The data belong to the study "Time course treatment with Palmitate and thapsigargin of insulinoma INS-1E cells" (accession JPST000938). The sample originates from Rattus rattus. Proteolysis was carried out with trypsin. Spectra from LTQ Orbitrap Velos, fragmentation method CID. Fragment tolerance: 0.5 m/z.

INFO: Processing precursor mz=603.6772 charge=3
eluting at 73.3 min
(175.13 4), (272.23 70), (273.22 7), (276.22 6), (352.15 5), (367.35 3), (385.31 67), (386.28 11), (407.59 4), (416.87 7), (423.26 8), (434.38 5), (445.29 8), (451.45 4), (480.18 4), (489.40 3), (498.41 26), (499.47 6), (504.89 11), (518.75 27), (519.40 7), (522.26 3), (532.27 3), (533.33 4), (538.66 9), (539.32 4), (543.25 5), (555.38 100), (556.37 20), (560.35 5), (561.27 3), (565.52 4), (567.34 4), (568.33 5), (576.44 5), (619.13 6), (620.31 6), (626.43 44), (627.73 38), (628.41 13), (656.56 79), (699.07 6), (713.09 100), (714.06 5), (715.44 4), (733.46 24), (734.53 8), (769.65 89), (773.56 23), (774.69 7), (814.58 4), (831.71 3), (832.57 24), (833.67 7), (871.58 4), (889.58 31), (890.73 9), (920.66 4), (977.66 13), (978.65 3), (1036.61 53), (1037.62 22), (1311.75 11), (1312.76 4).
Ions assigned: 175.13 is y1 | 272.23 is y2 | 385.31 is y3 | 498.41 is y4 | 555.38 is y5 | 626.43 is y6 | 773.56 is y7 | 920.66 is y8 | 977.66 is y9 | 489.40 is y9²⁺ | 538.66 is y10²⁺ | 434.38 is b1 | 733.46 is b4 | 832.57 is b5 | 889.58 is b6 | 445.29 is b6²⁺ | 1036.61 is b7 | 518.75 is b7²⁺ | 627.73 is b9²⁺ | 1311.75 is b10 | 656.56 is b10²⁺ | 713.09 is b11²⁺ | 769.65 is b12²⁺ | 715.44 is b4-H2O | 814.58 is b5-H2O | 871.58 is b6-H2O | 386.28 is y3 M+1 | 499.47 is y4 M+1 | 556.37 is y5 M+1 | 734.53 is b4 M+1 | 774.69 is y7 M+1 | 833.67 is b5 M+1 | 890.73 is b6 M+1 | 978.65 is y9 M+1 | 1037.62 is b7 M+1 | 1312.76 is b10 M+1
Candidate: [+304.2054]-EEGIVGFFAGLIPR (prob. 99%)
Chemical formula: C78[13C]7H133N20[15N]O22
Theoretical neutral mass: 1808.0139 Da
Share of listed intensity explained: 87%
Precursor neutral mass: 1808.010 Da